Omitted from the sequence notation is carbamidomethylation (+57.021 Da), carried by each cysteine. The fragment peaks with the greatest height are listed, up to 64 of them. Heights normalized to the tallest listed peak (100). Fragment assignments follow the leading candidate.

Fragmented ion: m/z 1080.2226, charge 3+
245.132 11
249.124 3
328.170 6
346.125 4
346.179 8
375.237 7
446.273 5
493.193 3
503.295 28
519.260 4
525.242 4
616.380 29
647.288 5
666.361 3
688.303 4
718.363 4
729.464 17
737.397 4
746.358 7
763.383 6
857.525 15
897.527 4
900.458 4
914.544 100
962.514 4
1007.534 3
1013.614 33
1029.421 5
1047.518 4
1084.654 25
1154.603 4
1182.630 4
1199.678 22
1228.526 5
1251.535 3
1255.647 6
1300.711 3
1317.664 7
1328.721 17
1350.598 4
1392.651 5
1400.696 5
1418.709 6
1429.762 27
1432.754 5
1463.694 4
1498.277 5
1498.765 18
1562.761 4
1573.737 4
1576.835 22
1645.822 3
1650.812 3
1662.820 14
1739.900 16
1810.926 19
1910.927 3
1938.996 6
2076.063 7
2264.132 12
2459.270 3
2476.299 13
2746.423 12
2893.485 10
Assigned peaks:
375.237	y_3
446.273	y_4
503.295	y_5
616.380	y_6
729.464	y_7
857.525	y_8
914.544	y_9
1013.614	y_10
1084.654	y_11
1199.678	y_12
1328.721	y_13
1429.762	y_14
1576.835	y_15
1739.900	y_16
1810.926	y_17
1938.996	y_18
2076.063	y_19
2264.132	y_21
2476.299	y_23
2746.423	y_26
2893.485	y_27
245.132	b_2
346.179	b_3
763.383	b_7
1662.820	b_15
897.527	y_9-NH3
2459.270	y_23-NH3
328.170	b_3-H2O
647.288	b_6-NH3
746.358	b_7-NH3
1645.822	b_15-NH3
249.124	int. TF
346.125	int. TED
493.193	int. FTED
ID: LMTFGNVLVTSHQAYFTEDAVGQIIGATVR (99%)
Modified residues: none
Chemical formula: C145H228N38O44S
Precursor mass error: -1.0 ppm
Bonds covered: 22 of 29
Protein: D-lactate dehydrogenase (ldhA, A0ABY3Z962)
Residues: 283-312
Taxon: Streptomyces rimosus

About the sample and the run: Material from Streptomyces rimosus subsp. rimosus was analysed. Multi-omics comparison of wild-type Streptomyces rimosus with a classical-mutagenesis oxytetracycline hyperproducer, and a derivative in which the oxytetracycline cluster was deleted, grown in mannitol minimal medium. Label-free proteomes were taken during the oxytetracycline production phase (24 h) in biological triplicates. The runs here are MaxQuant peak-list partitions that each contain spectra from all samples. Experimental condition: material: cells. Protease: trypsin. Source instrument: Q Exactive HF. Peaks come from MaxQuant's processed lists, in which most multiply charged fragments are given as 1+.